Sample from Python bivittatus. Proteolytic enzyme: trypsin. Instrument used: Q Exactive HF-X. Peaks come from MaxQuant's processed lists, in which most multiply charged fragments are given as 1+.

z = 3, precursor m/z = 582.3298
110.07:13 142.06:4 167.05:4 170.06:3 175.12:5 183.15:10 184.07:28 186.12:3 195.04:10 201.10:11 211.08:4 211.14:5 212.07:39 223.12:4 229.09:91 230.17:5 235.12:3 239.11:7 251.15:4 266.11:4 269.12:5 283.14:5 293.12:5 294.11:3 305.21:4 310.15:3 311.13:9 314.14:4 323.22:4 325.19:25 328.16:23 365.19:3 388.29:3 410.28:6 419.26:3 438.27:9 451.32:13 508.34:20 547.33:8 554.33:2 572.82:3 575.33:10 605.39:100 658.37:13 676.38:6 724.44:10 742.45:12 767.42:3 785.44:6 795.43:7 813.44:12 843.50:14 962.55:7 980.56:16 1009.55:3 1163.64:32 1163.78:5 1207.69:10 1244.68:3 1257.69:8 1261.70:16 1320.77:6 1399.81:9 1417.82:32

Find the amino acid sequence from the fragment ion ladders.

The precursor's neutral mass is 1743.968 Da, given m/z 582.3298 and charge 3+.

y ions read from the C-terminal end; the starting point is water plus a proton (19.018):
y1 451.32: +432.30 = K(+304.21)
y2 508.34: +57.02 = G
y3 605.39: +97.05 = P
y4 742.45: +137.06 = H
y5 843.50: +101.05 = T
y6 980.56: +137.06 = H
y8 1207.69: +227.13 = possibly A + R, or L/I + N, or Q + V
y9 1320.77: +113.08 = L/I
y10 1417.82: +97.05 = P
The last y ion falls 327.15 short of MH+, which corresponds to unidentified residues

Here is the b series, read from the N-terminus and starting from a proton (1.007):
b2 229.09: +228.08 = possibly M + P, or N + N
b3 328.16: +99.07 = V

Reading, N- to C-terminus: (228.08 Da)VPL(227.13 Da)HTHPGK(+304.21) (unresolved stretches are given as masses). L is written for L/I.

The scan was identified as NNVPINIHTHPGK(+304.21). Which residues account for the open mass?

Gap 228.08 -> NN (228.086)
Gap 227.13 -> NI (227.127)
Its calculated mass is 1743.970 Da, and the precursor gives 1743.968.

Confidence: very strong, 99%
Peak identities:
  605.39 y3
  229.09 b2
  212.07 b2-NH3
  1417.82 y10
  325.19 int PIN
  328.16 b3
  508.34 y2
  980.56 y6
  843.50 y5
  110.07 H immonium
  451.32 y1
  742.45 y4
  201.10 a2
  1207.69 y8
  183.15 int PI-CO
  724.44 y4-H2O
  575.33 int PINIH
  311.13 b3-NH3
  1399.81 y10-H2O
  438.27 int PINI
  239.11 int HT
  962.55 y6-H2O
  676.38 int PINIHT
  1320.77 y9
  211.14 int PI
  305.21 cleaved tag
  211.08 b2-H2O
  251.15 int IH
  365.19 int NIH
  235.12 int HP
  310.15 b3-H2O